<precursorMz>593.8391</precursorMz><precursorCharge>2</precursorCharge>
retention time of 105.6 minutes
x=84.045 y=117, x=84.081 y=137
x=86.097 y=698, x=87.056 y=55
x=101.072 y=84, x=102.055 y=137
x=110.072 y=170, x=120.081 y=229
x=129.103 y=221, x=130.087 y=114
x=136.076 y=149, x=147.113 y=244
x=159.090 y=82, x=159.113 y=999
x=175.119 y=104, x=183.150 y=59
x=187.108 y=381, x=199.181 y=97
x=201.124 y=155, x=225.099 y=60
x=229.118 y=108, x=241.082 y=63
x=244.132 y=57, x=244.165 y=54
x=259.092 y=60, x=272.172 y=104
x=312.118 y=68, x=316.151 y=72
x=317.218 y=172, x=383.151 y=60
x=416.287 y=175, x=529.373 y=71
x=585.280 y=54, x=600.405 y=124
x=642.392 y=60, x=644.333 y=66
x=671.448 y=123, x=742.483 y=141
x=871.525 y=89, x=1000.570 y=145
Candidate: SVEEAAAIVGLK
Estimated probability: 99%
Modifications: none
Molecular formula: C52H91N13O18
Backbone bonds with an ion: 9 of 11
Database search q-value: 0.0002
Organism: Caenorhabditis elegans
Residues whose order the peaks leave open: S1-V2, G10-L11
Annotation:
159.11  a2
86.10  immonium L/I
187.11  b2
147.11  y1
129.10  y1-H2O
416.29  y4
317.22  y3
201.12  VE-CO internal
1000.57  y10
742.48  y8
84.08  immonium K-NH3
102.06  immonium E
600.41  y6
671.45  y7
84.05  immonium E-H2O
130.09  y1-NH3
229.12  VE internal
871.53  y9
316.15  b3
529.37  y5
241.08  EE-H2O internal
259.09  EE internal

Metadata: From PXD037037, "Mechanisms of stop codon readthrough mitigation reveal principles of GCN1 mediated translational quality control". Species in the dataset: Caenorhabditis elegans and Homo sapiens. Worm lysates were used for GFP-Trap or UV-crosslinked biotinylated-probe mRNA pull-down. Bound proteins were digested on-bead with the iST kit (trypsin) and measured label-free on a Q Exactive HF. Proteolysis was carried out with trypsin. Instrument used: Q Exactive HF. Fragmentation used: HCD.